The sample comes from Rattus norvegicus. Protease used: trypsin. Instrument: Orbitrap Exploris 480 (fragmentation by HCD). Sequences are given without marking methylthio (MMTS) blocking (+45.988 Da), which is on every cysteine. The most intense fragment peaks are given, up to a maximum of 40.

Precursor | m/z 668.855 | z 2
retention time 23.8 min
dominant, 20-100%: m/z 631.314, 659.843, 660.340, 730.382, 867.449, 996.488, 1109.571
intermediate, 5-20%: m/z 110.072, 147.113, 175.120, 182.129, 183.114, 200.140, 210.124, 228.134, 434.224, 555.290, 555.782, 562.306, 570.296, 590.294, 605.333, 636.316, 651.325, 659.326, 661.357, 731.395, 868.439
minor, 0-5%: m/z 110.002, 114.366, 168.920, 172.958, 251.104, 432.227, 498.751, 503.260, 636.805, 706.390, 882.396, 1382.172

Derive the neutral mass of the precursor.
Computed: 1335.695 Da. Method: (m/z − 1.00728) × 2.

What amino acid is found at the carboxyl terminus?
Arginine (R).

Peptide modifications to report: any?
No.

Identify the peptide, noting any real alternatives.
- QVIEHVQAQER (0.99)

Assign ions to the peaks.
175.120 -> y1, 432.227 -> y3, 503.260 -> y4, 631.314 -> y5, 730.382 -> y6, 867.449 -> y7, 434.224 -> y7 2+, 996.488 -> y8, 498.751 -> y8 2+, 1109.571 -> y9, 555.290 -> y9 2+, 228.134 -> b2, 706.390 -> b6, 210.124 -> b2-H2O, 590.294 -> b5-NH3, 200.140 -> a2, 659.843 -> precursor-H2O 2+, 660.340 -> precursor-NH3 2+, 110.072 -> immonium H

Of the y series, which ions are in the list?
y1, y3, y4, y5, y6, y7, y8 and y9.

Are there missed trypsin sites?
No site was missed.

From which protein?
PML nuclear body scaffold (Pml, F1M589), residues 306 to 316.